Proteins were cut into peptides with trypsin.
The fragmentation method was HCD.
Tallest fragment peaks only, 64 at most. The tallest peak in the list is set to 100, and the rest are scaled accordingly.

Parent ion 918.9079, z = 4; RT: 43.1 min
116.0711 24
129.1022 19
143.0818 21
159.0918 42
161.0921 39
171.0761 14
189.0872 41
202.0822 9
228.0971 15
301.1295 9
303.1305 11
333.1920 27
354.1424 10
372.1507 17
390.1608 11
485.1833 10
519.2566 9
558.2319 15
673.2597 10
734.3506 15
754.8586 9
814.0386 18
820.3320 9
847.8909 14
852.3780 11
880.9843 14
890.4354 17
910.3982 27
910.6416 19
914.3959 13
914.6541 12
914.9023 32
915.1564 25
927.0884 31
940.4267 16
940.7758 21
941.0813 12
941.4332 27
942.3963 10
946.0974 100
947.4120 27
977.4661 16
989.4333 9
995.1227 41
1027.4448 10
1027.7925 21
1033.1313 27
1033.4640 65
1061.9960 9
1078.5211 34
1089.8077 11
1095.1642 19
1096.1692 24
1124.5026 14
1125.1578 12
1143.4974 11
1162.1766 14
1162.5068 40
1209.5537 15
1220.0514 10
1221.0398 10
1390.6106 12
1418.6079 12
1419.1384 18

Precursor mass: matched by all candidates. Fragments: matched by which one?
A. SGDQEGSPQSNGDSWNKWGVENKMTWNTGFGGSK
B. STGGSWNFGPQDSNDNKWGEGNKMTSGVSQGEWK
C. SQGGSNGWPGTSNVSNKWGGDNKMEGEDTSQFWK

B; STGGSWNFGPQDSNDNKWGEGNKMTSGVSQGEWK. b and y ions matched in the spectrum: 0 for A, 22 for B and 2 for C.

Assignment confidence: very strong
Fragment assignments: y1-H2O = 129.1022; Imm-W = 159.0918; a2 = 161.0921; b2-H2O = 171.0761; b2 = 189.0872; internal SN = 202.0822; b3-H2O = 228.0971; internal WN = 301.1295; b4 = 303.1305; y2 = 333.1920; b5-H2O = 372.1507; b5 = 390.1608; y4 = 519.2566; b6-H2O = 558.2319; b7-NH3 = 673.2597; y6 = 734.3506; y14++ = 754.8586; b8-NH3 = 820.3320; y16++ = 847.8909; y8 = 890.4354; precursor-H2O++++ = 914.3959; precursor-NH3++++ = 914.6541; precursor-NH3++++ 13C = 914.9023; precursor-NH3++++ 13C2 = 915.1564; y25+++ = 927.0884; y26+++ = 946.0974; b27+++ = 947.4120; y9 = 977.4661; y27+++ = 995.1227; y28+++ = 1033.1313; y28+++ 13C = 1033.4640; y19++ = 1061.9960; y10 = 1078.5211; y29+++ = 1095.1642; y32+++ = 1162.1766; y32+++ 13C = 1162.5068; y11 = 1209.5537; y22++ = 1220.0514; y26++ = 1418.6079